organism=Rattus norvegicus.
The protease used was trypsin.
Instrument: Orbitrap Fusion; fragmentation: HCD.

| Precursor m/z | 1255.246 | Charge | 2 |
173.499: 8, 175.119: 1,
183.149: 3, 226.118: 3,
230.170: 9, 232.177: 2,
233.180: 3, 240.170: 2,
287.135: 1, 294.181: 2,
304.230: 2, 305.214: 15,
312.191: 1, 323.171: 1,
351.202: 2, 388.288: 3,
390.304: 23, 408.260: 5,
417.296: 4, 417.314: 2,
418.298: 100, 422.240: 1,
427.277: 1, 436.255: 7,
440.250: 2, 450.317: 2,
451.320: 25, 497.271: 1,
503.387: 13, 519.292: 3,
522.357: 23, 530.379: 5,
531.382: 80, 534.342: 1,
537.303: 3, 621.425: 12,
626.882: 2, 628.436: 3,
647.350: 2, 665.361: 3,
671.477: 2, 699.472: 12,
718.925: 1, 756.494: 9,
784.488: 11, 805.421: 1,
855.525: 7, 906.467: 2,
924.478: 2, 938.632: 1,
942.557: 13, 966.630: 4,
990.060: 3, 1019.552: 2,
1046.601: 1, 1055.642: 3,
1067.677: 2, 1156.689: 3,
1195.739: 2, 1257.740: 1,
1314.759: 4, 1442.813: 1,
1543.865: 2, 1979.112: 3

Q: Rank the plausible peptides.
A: [+304.2071]-LIPAGPITQGTTISAYVAK[+304.2071] [confident]

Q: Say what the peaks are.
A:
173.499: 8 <unassigned>, 175.119: 1 <unassigned>,
183.149: 3 <unassigned>, 226.118: 3 <internal PAG>,
230.170: 9 <unassigned>, 232.177: 2 <unassigned>,
233.180: 3 <unassigned>, 240.170: 2 <unassigned>,
287.135: 1 <internal TQG>, 294.181: 2 <internal PIT-H2O>,
304.230: 2 <unassigned>, 305.214: 15 <tag ion>,
312.191: 1 <internal PIT>, 323.171: 1 <internal PAGP>,
351.202: 2 <unassigned>, 388.288: 3 <unassigned>,
390.304: 23 <a1>, 408.260: 5 <unassigned>,
417.296: 4 <unassigned>, 417.314: 2 <unassigned>,
418.298: 100 <b1>, 422.240: 1 <unassigned>,
427.277: 1 <unassigned>, 436.255: 7 <internal PAGPI>,
440.250: 2 <internal PITQ>, 450.317: 2 <unassigned>,
451.320: 25 <y1>, 497.271: 1 <internal PITQG>,
503.387: 13 <a2>, 519.292: 3 <unassigned>,
522.357: 23 <y2>, 530.379: 5 <unassigned>,
531.382: 80 <b2>, 534.342: 1 <unassigned>,
537.303: 3 <internal PAGPIT>, 621.425: 12 <y3>,
626.882: 2 <unassigned>, 628.436: 3 <b3>,
647.350: 2 <unassigned>, 665.361: 3 <unassigned>,
671.477: 2 <a4>, 699.472: 12 <b4>,
718.925: 1 <unassigned>, 756.494: 9 <b5>,
784.488: 11 <y4>, 805.421: 1 <unassigned>,
855.525: 7 <y5>, 906.467: 2 <unassigned>,
924.478: 2 <unassigned>, 938.632: 1 <a7>,
942.557: 13 <y6>, 966.630: 4 <b7>,
990.060: 3 <y17²⁺>, 1019.552: 2 <unassigned>,
1046.601: 1 <y18²⁺>, 1055.642: 3 <y7>,
1067.677: 2 <b8>, 1156.689: 3 <y8>,
1195.739: 2 <b9>, 1257.740: 1 <y9>,
1314.759: 4 <y10>, 1442.813: 1 <y11>,
1543.865: 2 <y12>, 1979.112: 3 <y17>

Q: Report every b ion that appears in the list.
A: b1, b2, b3, b4, b5, b7, b8 and b9.

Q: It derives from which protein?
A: cAMP and cAMP-inhibited cGMP 3',5'-cyclic phosphodiesterase 10A (Pde10a, Q9QYJ6), residues 149 to 167.

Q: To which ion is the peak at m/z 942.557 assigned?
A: You are looking at y6 at m/z 942.557, which corresponds to the last 6 residues (SAYVAK), charge 1+.

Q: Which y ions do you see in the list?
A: y1, y2, y3, y4, y5, y6, y7, y8, y9, y10, y11, y12, y17 and y18.